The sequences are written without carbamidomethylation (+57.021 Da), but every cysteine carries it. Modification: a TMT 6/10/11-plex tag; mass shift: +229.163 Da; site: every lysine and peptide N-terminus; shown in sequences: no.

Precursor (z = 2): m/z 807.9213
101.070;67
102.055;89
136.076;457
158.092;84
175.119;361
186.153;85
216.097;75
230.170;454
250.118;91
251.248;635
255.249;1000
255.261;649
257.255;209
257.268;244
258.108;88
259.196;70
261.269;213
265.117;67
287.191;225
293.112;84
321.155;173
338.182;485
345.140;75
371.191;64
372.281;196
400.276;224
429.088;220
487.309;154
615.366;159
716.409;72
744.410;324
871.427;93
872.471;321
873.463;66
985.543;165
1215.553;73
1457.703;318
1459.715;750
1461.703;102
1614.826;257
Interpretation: GISQEQLYEYR
Confidence in the match: 99%
Runners-up: n/a
Chemical formula: C69[13C]4H112N17[15N]O23
Mass error: +1.7 ppm
Explained intensity: 49%
Cleavages seen: 9 of 10
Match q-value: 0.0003
Source protein: Actinin alpha 4 (A0A3Q2DD20)
Position in protein: 748-758
Protein's organism: Cyprinodon variegatus
Stretches of unproven order: Y8-E9
Assigned peaks: 175.119: y(1), 338.182: y(2), 871.427: y(6), 1215.553: y(9), 287.191: b(1), 400.276: b(2), 487.309: b(3), 615.366: b(4), 744.410: b(5), 872.471: b(6), 985.543: b(7), 158.092: y(1)-17, 321.155: y(2)-17, 259.196: a(1), 372.281: a(2), 716.409: a(5), 1614.826: precursor, 345.140: internal SQE, 371.191: internal EQL, 101.070: imm Q, 102.055: imm E, 136.076: imm Y, 230.170: intact tag

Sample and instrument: Taxonomy: Cyprinodon variegatus. enzyme=trypsin. Run on LTQ Orbitrap Elite.